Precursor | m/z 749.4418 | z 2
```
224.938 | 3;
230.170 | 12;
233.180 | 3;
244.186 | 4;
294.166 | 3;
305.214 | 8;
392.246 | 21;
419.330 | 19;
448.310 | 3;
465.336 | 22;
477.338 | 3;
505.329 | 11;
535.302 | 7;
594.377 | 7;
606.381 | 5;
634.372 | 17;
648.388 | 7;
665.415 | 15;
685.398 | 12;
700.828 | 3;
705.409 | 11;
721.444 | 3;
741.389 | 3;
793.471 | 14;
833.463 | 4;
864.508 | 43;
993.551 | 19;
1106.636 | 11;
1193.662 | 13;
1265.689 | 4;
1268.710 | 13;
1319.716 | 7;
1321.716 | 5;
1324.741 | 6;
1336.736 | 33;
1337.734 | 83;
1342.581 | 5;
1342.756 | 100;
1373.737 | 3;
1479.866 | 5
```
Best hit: [TMTpro]-SLEAQAE[Methyl]K[TMTpro], probability 90%
Modifications: a TMTpro tag on the N-terminus, methylation on E7 and a TMTpro tag on K8
Error: -0.3 ppm
Explained intensity: 35%
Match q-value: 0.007
Precursor neutral mass: 1496.869 Da
Order not fixed by the main ion series: E7-K8
Annotation: {"305.214": "cleaved tag", "392.246": "b1", "477.338": "a2", "505.329": "b2", "594.377": "y2", "606.381": "a3", "634.372": "b3", "648.388": "y3-NH3", "665.415": "y3", "705.409": "b4", "793.471": "y4", "833.463": "b5", "864.508": "y5", "993.551": "y6", "1106.636": "y7"}

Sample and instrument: Sample origin: Mus musculus. The sample: strain: C57BL/6J; genotype: wild type; mixed in run: ages 6, 15, 24 and 30 months. Enzyme: trypsin. Source instrument: Orbitrap Fusion Lumos.